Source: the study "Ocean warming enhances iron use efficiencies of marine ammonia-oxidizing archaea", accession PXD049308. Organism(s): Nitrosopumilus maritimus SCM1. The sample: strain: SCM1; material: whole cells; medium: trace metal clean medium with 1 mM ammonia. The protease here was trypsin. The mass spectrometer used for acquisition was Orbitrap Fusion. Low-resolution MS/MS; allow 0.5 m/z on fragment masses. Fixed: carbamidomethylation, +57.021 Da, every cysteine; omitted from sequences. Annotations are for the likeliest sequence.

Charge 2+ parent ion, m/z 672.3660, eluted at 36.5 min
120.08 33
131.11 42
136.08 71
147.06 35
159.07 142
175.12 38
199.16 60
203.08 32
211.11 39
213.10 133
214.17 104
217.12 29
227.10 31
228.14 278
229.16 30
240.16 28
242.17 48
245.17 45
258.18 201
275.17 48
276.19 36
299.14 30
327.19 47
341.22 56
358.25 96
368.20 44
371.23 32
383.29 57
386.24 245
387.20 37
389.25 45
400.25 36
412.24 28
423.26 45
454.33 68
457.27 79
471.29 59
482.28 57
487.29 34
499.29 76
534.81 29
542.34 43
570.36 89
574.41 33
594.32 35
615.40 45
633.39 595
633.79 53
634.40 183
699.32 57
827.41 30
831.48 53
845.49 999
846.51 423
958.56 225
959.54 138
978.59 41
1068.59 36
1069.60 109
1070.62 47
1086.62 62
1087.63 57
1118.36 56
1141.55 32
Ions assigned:
120.08	Imm-F
131.11	a2+
147.06	y1+
159.07	b2+
240.16	b3-H2O+
258.18	b3+
276.19	y2+
358.25	a4+
368.20	b4-H2O+
371.23	y3-H2O+
386.24	b4+
387.20	b4+ M+1
389.25	y3+
423.26	y7++
471.29	a5+
482.28	b5-NH3+
499.29	b5+
615.40	y5-H2O+
633.39	y5+
827.41	y7-H2O+
845.49	y7+
846.51	y7+ M+1
958.56	y8+
959.54	y8+ M+1
1069.60	y9-NH3+
1070.62	y9-NH3+ M+1
1086.62	y9+
Putative peptide: SAVQIPDPFIEK (prob. 99%)
Explained intensity: 64%
Bond coverage: 8 of 11
Neutral mass: 1342.717 Da
Stretches of unproven order: S1-A2, P6-D7, P8-F9